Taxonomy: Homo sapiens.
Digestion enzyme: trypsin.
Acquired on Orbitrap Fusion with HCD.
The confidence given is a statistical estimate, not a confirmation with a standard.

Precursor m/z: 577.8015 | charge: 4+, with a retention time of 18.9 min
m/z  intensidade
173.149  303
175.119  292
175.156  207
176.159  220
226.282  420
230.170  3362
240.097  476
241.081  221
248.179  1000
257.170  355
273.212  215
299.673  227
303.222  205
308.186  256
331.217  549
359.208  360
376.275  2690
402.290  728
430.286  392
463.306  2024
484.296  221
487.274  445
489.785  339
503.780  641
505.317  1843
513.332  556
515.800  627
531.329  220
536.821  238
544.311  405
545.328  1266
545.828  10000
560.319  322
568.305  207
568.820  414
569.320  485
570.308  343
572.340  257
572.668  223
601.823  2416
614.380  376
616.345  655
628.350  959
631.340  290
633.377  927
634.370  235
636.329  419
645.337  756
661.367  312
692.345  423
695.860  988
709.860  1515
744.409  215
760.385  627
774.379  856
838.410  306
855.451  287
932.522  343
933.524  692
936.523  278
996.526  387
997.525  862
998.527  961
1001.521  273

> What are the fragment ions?
376.275  y1 +K[+229.1629]
505.317  y2 +E
633.377  y3 +Q
359.208  b1 +[+229.1629]-E
487.274  b2 +Q
515.800  b5^2 +EGK[+229.1629]
544.311  b6^2 +G
601.823  b7^2 +D
645.337  b8^2 +S
709.860  b9^2 +E
774.379  b10^2 +E
838.410  b11^2 +Q
616.345  y3-NH3
308.186  y3-H2O^2
744.409  y4-NH3
636.329  b8-H2O^2
331.217  a1
230.170  cleaved tag

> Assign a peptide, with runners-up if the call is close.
{"[+229.1629]-EQEGK[+229.1629]GDSEEQQEK[+229.1629]": "secure"}

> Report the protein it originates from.
AT-rich interactive domain-containing protein 1B (ARID1B, Q8NFD5), residues 1928 to 1941.

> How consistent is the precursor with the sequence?
A theoretical m/z of 577.8022 puts the error at -1.3 ppm.